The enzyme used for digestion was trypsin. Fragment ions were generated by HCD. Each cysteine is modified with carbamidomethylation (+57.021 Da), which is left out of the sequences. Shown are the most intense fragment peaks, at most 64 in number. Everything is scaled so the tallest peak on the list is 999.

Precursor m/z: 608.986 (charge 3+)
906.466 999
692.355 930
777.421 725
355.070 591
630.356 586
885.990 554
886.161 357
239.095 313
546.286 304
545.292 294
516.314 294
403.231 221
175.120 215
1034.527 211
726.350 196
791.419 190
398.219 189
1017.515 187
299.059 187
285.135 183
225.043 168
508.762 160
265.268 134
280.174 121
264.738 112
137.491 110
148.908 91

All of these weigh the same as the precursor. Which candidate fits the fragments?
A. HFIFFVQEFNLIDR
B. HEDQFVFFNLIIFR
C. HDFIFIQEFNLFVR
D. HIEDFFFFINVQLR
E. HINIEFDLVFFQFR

Selected: A, HFIFFVQEFNLIDR.

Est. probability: 0.99
Annotation: {"175.120": "y(1)", "285.135": "b(2)", "398.219": "b(3)", "403.231": "y(3)", "508.762": "y(8)-H2O²⁺", "516.314": "y(4)", "545.292": "b(4)", "630.356": "y(5)", "692.355": "b(5)", "777.421": "y(6)", "791.419": "b(6)", "906.466": "y(7)", "1034.527": "y(8)"}